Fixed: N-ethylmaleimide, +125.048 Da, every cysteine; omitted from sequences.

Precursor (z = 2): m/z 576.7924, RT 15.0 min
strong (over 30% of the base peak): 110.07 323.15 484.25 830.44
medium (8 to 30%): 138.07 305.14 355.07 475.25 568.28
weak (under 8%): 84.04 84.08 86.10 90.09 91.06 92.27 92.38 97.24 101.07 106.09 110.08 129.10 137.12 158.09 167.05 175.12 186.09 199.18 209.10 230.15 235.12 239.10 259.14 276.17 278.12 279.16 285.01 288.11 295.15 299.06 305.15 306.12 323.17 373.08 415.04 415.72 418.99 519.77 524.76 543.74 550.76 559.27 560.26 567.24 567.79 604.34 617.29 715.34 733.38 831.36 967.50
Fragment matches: 175.12 [y1 +R], 276.17 [y2 +T], 604.34 [y5 +SQI], 733.38 [y6 +Q[+0.9840]], 830.44 [y7 +P], 415.72 [y7++], 967.50 [y8 +H], 484.25 [y8++], 519.77 [y9++ +A], 186.09 [b2 +NA], 323.15 [b3 +H], 259.14 [y2-NH3], 475.25 [y8-H2O++], 305.14 [b3-H2O], 306.12 [b3-NH3], 158.09 [a2], 295.15 [a3], 567.79 [precursor-H2O++], 568.28 [precursor-NH3++], 209.10 [internal AH], 235.12 [internal HP], 84.04 [Q-NH3 immonium], 86.10 [L/I immonium], 101.07 [Q immonium], 110.07 [H immonium]
Match: NAHPQ[+0.9840]SQITR (highly likely)
Modified residues: deamidation on Q5
Molecular formula: C47H77N17O17
Monoisotopic mass: 1151.5683 Da
Error: +1.7 ppm
Bonds covered: 7 of 9
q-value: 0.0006
Precursor neutral mass: 1151.570 Da
Order not fixed by the main ion series: S6-I8

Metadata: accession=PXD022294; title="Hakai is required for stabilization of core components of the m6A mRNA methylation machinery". Organism: Drosophila melanogaster. Sample conditions: strain: S2R+; material: cells; silac mix: Hakai knockdown (heavy) vs lacZ control knockdown (light), forward. Enzyme: trypsin. Instrument = Q Exactive Plus; fragmentation = HCD.